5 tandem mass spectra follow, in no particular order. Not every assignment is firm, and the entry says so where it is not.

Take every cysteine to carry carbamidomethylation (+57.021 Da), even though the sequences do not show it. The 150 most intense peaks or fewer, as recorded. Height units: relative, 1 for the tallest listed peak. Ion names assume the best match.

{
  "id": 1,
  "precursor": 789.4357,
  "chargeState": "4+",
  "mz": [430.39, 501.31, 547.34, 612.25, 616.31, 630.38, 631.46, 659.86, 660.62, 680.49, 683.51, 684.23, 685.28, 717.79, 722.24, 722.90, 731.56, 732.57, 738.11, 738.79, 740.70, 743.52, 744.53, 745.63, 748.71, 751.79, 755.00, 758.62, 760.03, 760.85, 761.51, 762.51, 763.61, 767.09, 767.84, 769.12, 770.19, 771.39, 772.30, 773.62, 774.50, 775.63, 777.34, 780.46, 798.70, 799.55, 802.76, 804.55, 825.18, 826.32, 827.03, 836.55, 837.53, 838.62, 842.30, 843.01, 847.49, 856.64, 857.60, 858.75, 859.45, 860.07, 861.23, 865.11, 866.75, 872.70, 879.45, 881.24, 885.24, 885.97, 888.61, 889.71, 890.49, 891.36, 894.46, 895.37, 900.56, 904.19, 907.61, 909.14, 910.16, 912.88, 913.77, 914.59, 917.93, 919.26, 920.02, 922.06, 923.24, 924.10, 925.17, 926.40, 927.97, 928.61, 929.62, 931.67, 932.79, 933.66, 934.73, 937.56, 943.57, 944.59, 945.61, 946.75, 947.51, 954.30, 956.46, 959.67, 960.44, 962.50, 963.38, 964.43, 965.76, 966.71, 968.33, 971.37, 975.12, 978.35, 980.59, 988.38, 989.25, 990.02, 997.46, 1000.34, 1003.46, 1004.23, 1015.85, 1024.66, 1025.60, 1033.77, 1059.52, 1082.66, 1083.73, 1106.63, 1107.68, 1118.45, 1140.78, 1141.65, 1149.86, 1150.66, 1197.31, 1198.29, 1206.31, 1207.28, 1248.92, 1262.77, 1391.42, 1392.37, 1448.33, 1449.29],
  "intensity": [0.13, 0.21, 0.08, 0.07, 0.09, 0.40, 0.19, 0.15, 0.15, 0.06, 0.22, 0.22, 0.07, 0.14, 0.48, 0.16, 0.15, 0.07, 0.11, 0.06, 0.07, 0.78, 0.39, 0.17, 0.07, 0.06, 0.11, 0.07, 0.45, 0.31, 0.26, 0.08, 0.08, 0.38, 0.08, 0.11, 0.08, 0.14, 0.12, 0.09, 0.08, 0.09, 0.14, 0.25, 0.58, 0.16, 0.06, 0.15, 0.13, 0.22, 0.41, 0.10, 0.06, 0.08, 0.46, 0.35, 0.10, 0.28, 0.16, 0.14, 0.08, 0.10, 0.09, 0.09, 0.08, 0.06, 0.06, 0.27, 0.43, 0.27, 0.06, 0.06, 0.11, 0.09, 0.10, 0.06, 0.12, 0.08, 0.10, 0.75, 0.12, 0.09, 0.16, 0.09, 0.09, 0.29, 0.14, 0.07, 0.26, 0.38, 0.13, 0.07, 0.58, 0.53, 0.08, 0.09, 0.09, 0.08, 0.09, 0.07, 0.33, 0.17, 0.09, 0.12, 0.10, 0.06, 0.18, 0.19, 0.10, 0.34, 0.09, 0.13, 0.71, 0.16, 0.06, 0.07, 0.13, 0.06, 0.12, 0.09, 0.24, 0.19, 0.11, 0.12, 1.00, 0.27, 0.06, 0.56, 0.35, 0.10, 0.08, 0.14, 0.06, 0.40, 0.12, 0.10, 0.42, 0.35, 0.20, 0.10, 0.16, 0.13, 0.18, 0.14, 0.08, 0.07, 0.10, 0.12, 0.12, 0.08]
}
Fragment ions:
| m/z | ion |
|---|---|
| 430.39 | y4 |
| 501.31 | y5 |
| 630.38 | y6 |
| 743.52 | y7 |
| 943.57 | y9 |
| 1106.63 | y10 |
| 989.25 | b17++ |
| 1024.66 | b18++ |
| 1149.86 | b20++ |
| 1206.31 | b21++ |
| 1262.77 | b22++ |
| 842.30 | b22+++ |
| 885.24 | b23+++ |
| 909.14 | b24+++ |
| 1391.42 | b25++ |
| 927.97 | b25+++ |
| 965.76 | b26+++ |
| 1003.46 | b27+++ |
| 767.09 | b20+++ or y14-H2O++ |
| 631.46 | y6 13C |
| 744.53 | y7 13C |
| 944.59 | y9 13C |
| 1107.68 | y10 13C |
Sequence: DVLQITPHEIKDTLIEMAYSLIEAGLIK as its M+1 isotope
Confidence: 90%
Also possible: none in contention

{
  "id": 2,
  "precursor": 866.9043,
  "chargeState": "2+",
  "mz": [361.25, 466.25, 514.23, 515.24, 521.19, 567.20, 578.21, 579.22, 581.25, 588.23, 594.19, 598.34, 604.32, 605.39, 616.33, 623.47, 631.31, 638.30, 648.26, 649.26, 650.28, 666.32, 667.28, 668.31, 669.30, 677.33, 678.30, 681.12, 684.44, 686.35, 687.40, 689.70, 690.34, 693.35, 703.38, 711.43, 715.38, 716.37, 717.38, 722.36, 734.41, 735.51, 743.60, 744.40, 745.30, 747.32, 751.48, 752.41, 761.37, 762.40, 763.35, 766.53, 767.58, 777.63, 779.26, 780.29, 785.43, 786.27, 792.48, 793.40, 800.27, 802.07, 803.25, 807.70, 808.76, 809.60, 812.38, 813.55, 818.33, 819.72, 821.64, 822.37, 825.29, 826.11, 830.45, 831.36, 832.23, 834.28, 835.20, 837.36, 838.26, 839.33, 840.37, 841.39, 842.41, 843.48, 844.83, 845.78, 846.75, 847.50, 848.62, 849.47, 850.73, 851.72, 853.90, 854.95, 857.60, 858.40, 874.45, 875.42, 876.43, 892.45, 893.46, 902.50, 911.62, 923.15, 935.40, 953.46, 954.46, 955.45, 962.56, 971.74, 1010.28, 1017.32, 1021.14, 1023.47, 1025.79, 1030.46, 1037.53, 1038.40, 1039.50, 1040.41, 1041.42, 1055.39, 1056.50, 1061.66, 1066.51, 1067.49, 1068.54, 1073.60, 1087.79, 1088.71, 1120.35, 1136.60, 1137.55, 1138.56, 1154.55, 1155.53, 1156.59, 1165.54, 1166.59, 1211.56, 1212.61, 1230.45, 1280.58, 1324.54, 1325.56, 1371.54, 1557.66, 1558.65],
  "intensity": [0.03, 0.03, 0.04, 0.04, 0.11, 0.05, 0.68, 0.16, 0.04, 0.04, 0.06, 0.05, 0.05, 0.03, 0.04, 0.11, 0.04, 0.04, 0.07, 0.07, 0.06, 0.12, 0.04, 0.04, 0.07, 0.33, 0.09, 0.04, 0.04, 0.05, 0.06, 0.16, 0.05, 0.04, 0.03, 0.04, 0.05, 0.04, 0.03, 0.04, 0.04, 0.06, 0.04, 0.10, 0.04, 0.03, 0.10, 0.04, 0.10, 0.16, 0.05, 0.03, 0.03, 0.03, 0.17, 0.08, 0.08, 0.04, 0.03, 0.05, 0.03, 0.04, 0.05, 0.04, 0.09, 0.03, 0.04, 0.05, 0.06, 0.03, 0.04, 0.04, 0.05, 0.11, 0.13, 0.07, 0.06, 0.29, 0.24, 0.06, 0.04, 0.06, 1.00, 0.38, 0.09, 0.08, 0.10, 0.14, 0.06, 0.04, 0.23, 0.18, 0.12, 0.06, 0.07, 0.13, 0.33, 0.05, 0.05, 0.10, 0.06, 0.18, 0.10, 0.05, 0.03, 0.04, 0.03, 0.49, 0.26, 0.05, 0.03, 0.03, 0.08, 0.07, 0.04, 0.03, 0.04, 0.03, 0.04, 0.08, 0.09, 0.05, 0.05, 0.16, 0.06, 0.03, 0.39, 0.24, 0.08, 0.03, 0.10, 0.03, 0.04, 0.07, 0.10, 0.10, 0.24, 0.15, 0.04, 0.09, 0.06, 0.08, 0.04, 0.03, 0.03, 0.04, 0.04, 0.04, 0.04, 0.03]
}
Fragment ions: -
Sequence: none found

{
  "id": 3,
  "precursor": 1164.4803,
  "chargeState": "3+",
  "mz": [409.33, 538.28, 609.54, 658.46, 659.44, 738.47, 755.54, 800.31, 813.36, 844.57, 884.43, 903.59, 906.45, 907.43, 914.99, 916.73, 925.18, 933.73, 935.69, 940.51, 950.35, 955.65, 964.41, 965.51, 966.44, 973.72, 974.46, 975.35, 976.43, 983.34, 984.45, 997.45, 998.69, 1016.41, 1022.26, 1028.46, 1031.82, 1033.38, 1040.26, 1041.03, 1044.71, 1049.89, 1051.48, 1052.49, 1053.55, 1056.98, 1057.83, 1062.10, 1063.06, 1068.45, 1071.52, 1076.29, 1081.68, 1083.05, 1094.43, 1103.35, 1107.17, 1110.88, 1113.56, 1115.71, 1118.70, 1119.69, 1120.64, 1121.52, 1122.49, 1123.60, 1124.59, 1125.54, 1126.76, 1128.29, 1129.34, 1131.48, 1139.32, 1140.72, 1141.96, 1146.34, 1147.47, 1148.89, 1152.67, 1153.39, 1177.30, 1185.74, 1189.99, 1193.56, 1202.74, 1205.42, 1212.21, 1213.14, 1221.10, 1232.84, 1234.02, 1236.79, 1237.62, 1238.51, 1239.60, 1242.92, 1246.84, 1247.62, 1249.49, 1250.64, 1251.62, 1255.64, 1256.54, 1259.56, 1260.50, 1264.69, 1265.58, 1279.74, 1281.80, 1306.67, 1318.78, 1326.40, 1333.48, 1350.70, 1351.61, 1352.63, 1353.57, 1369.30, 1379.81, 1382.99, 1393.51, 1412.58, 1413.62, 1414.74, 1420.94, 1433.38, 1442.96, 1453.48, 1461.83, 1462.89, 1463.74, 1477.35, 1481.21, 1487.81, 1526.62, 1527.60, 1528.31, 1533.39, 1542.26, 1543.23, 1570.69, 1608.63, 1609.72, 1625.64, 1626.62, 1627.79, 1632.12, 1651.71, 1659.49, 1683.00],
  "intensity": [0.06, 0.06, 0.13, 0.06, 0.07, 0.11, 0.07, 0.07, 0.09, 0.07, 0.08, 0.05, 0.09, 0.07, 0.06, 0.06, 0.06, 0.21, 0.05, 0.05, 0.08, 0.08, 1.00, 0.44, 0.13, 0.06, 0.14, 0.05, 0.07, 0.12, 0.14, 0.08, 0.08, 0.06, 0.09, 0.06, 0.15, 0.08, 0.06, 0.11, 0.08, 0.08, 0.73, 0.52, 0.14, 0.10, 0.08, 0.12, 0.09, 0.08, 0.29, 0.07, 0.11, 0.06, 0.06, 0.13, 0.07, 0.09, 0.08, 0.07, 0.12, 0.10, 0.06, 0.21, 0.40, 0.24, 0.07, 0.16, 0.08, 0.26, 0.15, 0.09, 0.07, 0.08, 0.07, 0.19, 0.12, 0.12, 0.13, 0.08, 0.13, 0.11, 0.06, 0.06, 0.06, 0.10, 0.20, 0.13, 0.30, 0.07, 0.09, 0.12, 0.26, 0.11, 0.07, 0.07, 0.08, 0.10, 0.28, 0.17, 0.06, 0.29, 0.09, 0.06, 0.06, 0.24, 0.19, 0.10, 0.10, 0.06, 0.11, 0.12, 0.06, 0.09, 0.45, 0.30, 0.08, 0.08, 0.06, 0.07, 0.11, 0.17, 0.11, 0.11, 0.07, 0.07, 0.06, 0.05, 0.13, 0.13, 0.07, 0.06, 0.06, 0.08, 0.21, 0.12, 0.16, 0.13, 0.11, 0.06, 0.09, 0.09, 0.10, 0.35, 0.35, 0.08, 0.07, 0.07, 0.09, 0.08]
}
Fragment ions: -
Sequence: unknown

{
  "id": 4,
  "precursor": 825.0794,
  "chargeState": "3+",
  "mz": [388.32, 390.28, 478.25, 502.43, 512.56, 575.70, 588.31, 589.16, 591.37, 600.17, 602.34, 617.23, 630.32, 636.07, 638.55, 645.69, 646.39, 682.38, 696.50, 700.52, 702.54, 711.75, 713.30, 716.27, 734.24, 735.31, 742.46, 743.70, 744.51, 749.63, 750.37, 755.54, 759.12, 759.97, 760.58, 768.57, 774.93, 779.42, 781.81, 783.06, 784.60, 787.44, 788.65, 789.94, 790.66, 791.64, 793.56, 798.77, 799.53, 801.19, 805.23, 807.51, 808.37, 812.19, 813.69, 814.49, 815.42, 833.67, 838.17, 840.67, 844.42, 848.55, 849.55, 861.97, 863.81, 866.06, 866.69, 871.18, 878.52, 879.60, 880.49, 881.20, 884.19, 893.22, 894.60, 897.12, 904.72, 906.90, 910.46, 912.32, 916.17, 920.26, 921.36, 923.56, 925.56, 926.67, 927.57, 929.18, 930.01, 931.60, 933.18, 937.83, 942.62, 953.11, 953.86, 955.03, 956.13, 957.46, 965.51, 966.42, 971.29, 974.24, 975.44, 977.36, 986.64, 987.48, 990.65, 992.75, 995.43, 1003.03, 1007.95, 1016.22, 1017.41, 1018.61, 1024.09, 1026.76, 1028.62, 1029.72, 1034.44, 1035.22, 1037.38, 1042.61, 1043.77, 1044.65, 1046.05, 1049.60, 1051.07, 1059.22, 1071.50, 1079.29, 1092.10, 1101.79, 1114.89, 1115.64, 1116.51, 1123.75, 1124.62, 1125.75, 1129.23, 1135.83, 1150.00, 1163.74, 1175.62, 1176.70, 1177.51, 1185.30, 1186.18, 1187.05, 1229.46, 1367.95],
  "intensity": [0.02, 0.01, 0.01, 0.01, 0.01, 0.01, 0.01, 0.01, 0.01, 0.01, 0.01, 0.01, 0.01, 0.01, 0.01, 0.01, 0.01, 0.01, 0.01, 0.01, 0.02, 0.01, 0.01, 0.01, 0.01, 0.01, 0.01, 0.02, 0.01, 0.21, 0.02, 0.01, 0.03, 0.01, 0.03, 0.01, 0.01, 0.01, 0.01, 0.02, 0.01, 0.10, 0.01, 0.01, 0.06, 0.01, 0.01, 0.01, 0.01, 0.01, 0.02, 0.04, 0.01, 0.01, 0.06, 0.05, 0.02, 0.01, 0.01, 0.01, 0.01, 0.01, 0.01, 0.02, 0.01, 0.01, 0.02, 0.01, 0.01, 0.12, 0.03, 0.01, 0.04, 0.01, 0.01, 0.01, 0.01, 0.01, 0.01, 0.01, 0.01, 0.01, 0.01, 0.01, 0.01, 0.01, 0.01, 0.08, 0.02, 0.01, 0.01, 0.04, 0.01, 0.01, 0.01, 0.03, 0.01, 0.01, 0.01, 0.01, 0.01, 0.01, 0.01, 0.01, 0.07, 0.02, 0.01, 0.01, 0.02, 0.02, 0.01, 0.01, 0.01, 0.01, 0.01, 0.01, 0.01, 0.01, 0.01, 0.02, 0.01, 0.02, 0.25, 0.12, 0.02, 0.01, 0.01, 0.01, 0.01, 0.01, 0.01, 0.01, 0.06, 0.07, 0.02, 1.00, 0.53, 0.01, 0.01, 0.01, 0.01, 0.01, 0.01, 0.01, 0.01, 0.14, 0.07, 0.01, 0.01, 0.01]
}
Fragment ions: -
Sequence: no reliable match

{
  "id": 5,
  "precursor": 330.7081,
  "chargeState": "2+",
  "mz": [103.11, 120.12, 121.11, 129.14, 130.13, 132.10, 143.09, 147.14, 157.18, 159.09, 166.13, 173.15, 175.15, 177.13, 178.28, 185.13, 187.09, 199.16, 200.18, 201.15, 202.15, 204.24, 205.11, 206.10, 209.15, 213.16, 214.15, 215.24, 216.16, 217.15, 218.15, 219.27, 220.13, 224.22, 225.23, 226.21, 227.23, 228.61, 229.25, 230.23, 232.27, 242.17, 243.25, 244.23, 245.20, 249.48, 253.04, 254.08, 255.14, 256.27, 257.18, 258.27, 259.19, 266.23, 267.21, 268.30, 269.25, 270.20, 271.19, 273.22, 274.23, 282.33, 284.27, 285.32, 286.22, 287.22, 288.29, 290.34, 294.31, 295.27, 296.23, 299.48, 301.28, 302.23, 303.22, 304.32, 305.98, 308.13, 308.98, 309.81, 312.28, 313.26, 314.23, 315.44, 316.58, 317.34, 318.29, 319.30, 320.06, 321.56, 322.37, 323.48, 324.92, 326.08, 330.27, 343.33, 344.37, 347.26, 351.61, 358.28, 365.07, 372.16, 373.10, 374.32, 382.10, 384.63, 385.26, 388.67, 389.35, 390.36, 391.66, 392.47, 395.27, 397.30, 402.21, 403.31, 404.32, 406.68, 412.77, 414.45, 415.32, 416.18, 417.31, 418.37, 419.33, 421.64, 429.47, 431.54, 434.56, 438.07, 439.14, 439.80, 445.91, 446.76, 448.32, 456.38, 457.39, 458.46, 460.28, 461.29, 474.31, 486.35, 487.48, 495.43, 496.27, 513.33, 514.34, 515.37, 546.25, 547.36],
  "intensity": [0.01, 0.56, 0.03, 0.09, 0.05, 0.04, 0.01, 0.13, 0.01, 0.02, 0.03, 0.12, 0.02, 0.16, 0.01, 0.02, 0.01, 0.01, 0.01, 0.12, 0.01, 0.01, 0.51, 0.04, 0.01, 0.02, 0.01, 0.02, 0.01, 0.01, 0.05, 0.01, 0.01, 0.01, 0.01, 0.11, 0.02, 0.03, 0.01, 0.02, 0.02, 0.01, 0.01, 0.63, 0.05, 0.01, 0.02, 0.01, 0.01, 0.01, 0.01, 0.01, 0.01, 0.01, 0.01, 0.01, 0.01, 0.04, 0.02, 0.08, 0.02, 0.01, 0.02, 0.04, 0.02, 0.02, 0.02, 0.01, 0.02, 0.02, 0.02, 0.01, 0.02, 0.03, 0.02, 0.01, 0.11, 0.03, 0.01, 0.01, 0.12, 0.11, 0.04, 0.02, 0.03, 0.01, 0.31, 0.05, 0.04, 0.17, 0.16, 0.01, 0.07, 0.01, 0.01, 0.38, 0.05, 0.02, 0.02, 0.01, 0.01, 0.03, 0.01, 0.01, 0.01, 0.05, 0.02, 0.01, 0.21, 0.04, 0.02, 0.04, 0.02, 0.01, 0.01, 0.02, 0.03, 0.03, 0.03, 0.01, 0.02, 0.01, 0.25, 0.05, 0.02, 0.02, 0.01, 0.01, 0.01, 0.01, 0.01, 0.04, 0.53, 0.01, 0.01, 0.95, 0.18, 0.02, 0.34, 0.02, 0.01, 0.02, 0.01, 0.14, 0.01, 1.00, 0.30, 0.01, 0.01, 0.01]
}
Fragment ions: -
Sequence: no peptide assigned

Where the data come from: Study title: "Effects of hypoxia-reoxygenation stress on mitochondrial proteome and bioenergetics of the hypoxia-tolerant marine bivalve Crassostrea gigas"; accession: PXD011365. Source species: Magallana gigas. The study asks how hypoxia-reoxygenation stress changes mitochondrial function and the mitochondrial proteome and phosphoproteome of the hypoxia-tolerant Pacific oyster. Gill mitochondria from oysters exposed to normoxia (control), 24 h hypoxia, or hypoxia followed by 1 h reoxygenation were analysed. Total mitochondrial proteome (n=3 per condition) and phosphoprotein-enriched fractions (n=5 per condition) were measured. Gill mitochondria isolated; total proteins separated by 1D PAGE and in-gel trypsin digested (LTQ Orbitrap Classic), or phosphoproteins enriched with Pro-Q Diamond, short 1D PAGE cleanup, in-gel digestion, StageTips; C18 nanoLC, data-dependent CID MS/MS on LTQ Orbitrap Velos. Peptides were generated by digestion with trypsin. MS2 resolution: low (0.5 m/z tolerance).